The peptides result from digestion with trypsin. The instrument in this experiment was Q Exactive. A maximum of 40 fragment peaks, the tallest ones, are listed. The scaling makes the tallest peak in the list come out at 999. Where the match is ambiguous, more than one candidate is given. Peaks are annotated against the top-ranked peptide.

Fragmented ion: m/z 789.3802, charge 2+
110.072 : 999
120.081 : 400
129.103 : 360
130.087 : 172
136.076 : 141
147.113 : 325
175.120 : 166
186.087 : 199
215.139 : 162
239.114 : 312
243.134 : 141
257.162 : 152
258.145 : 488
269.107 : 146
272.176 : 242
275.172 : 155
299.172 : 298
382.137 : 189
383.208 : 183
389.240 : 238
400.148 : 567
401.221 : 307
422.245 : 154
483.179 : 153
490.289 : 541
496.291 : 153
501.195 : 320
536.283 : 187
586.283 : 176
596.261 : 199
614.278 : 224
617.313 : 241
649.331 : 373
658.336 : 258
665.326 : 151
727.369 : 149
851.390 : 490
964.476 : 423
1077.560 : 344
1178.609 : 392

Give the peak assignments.
y1 +K 147.11, y2 +Q 275.17, y3 +F 422.25, y4 +N 536.28, y5 +E 665.33, y7 +GE 851.39, y8 +L 964.48, y9 +L 1077.56, y10 +T 1178.61, y11++ +H 658.34, b3 +MMH 400.15, b4 +T 501.20, b5 +L 614.28, b6 +L 727.37, y1-H2O 129.10, y1-NH3 130.09, y2-H2O 257.16, y2-NH3 258.15, y11-H2O++ 649.33, b3-H2O 382.14, a5 586.28, int TL 215.14, int HT 239.11, int MH 269.11, imm. H 110.07, imm. F 120.08

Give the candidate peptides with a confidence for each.
MMHTLLGEENFQK
ID confidence: 99%

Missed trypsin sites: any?
Count: 0.

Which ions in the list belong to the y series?
y1, y2, y3, y4, y5, y7, y8, y9, y10 and y11.

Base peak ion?
That's imm. H at m/z 110.072, in other words the immonium ion of histidine.